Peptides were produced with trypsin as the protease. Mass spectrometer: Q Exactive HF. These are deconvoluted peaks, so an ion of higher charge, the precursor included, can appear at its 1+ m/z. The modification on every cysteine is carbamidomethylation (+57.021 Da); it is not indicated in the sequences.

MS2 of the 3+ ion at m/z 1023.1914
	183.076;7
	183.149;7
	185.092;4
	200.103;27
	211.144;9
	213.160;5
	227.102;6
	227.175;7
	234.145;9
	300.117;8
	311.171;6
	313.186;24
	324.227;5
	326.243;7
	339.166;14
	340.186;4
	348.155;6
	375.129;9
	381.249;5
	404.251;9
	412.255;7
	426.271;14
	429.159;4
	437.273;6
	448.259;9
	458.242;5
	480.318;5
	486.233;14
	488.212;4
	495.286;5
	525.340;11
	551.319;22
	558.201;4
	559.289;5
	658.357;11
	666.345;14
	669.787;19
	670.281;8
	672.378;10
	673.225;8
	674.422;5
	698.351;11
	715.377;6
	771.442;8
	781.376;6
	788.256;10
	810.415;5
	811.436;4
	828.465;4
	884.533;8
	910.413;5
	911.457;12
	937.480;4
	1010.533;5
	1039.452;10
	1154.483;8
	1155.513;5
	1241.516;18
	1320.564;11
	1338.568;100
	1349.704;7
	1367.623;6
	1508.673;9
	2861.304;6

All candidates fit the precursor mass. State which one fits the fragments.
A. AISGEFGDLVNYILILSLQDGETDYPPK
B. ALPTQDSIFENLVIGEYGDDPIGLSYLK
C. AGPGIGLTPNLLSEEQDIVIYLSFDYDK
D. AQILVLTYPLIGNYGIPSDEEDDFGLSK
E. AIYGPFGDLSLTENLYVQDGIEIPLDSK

AQILVLTYPLIGNYGIPSDEEDDFGLSK, option D. How many b and y ions does each candidate match? 0 for A, 0 for B, 0 for C, 16 for D and 1 for E.

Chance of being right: 99%
Assigned peaks:
183.08 b2-17
183.15 int(PL-28)
185.09 int(PS)
200.10 b2
211.14 int(PL)
213.16 int(LV)
227.18 int(IL)
234.15 y2
300.12 int(PSD)
313.19 b3
324.23 int(PLI)
326.24 int(ILV)
381.25 int(PLIG)
404.25 y4
426.27 b4
429.16 int(PSDE)
525.34 b5
551.32 y5
558.20 int(PSDEE)
658.36 int(PLIGNY)
666.35 y6
669.79 y12^2
781.38 y7
910.41 y8
1039.45 y9
1154.48 y10
1241.52 y11
1320.56 y12-18
1338.57 y12
1508.67 y14